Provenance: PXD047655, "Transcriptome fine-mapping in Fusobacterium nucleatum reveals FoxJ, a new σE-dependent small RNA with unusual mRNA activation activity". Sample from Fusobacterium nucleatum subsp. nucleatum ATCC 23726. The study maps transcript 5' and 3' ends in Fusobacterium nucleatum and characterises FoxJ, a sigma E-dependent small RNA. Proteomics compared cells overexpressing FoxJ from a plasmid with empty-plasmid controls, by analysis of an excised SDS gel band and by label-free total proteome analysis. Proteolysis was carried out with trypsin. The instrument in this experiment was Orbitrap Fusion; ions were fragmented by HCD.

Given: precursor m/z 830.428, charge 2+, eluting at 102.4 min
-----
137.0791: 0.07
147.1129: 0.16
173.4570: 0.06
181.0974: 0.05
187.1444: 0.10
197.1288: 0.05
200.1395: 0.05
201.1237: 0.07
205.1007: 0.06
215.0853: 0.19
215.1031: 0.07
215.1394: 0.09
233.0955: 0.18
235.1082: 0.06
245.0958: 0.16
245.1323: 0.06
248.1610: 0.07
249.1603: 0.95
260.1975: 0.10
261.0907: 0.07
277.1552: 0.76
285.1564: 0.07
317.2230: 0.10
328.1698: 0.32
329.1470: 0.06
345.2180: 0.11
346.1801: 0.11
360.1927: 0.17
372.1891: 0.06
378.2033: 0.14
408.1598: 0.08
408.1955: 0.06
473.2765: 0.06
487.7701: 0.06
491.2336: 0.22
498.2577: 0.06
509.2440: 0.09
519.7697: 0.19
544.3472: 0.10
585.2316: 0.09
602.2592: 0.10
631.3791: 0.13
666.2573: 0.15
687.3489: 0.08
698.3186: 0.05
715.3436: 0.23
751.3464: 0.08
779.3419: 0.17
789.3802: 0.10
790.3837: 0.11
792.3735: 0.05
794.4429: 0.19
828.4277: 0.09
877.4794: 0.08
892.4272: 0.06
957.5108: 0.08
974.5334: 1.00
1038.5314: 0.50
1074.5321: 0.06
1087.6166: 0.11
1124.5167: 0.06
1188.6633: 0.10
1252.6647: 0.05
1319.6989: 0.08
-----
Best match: YLMTLPM[+15.9949]YSGNILK 99%
Matched intensity: 62% | Measured neutral mass: 1658.841 Da | Residues the ladder does not order: Y1-L2, P6-M7, G10-I12
Ion assignments: y1 = 147.11, y2 = 260.20, y5 = 544.35, y6 = 631.38, y7 = 794.44, y9 = 1038.53, y9²⁺ = 519.77, y11 = 1252.66, b2 = 277.16, b3 = 408.20, b4 = 509.24, y8-CH4SO = 877.48, y9-CH4SO = 974.53, y9-CH4SO²⁺ = 487.77, y10-CH4SO = 1087.62, y11-CH4SO = 1188.66, y12-CH4SO = 1319.70, b4-H2O = 491.23, a2 = 249.16, GNI internal = 285.16, LMT-H2O internal = 328.17, LMT internal = 346.18, SGNI internal = 372.19, PM[+15.9949]Y internal = 408.16, PM[+15.9949]YSGN internal = 666.26